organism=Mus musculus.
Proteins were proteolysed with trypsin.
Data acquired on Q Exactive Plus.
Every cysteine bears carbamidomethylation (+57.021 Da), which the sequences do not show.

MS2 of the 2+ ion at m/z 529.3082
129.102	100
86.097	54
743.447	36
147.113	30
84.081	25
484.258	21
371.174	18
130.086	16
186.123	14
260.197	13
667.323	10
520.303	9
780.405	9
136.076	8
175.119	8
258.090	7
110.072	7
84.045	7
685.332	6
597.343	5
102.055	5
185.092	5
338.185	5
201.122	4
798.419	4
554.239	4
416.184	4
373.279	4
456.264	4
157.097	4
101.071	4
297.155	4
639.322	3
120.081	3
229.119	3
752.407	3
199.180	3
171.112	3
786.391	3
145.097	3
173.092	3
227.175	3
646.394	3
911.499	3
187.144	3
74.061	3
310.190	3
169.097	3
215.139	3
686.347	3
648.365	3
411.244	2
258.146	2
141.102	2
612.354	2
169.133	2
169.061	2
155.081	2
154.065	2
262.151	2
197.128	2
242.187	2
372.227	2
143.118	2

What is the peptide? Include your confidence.
* EGKPCIIIK, 99%

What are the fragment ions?
84.05 is immonium E-H2O; 84.08 is immonium K-NH3; 86.10 is immonium L/I; 102.06 is a(1); 129.10 is y(1)-H2O; 130.09 is y(1)-NH3; 147.11 is y(1); 169.06 is b(2)-H2O; 186.12 is internal GK; 199.18 is internal II-CO; 227.18 is internal II; 242.19 is y(2)-H2O; 258.09 is internal PC; 260.20 is y(2); 297.16 is b(3)-H2O; 371.17 is internal PCI; 372.23 is y(6)^2+; 373.28 is y(3); 484.26 is internal PCII; 520.30 is precursor-H2O^2+; 554.24 is b(5)-H2O; 597.34 is internal PCIII; 646.39 is y(5); 667.32 is b(6)-H2O; 685.33 is b(6); 743.45 is y(6); 780.41 is b(7)-H2O; 798.42 is b(7); 911.50 is b(8)

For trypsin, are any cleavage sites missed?
There are none.

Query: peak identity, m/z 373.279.
The ion y(3) gives the peak at m/z 373.279; it corresponds to the last 3 residues (IIK), charge 1+.

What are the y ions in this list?
y1, y2, y3, y5 and y6.

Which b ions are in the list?
b6, b7 and b8.